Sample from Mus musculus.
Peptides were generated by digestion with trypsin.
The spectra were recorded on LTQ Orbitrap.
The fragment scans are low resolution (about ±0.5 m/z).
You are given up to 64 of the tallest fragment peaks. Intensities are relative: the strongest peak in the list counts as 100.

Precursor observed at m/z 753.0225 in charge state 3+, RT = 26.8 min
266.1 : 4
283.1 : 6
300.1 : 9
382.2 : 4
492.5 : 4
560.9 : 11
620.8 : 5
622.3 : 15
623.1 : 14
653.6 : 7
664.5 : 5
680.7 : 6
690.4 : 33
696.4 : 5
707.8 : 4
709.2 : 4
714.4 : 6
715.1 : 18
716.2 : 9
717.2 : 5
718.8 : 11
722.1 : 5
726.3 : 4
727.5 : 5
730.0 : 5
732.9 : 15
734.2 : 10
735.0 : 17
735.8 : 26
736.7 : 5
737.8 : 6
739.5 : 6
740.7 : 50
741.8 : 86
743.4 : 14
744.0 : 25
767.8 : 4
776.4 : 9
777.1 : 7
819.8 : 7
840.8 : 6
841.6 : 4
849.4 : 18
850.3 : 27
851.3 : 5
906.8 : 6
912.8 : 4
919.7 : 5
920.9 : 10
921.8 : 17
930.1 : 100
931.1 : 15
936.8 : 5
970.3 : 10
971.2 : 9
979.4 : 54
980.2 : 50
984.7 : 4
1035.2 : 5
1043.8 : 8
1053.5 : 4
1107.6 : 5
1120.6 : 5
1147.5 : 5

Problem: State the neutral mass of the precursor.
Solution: Evaluating 3 × (m/z − 1.00728) gives 2256.046 Da.

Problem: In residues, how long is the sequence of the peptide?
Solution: Length: 19 residues.

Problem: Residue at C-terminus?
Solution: Lysine (K)

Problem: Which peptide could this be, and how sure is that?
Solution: NGQVC(+57.02)FSTQDHK(+6.02)PC(+57.02)NPVEK(+6.02)
Posterior probability: 99%

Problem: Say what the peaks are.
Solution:
  849.4 y7
  492.5 y8++
  1120.6 y9
  560.9 y9++
  732.9 y12++
  850.3 y14++
  930.1 y15++
  979.4 y16++
  1043.8 y17++
  715.1 y18+++
  300.1 b3
  283.1 b3-NH3
  382.2 b4-NH3
  776.4 y13++ or b7-NH3

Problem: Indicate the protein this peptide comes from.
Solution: Protein phosphatase 1B (Ppm1b, P36993), residues 159 to 177.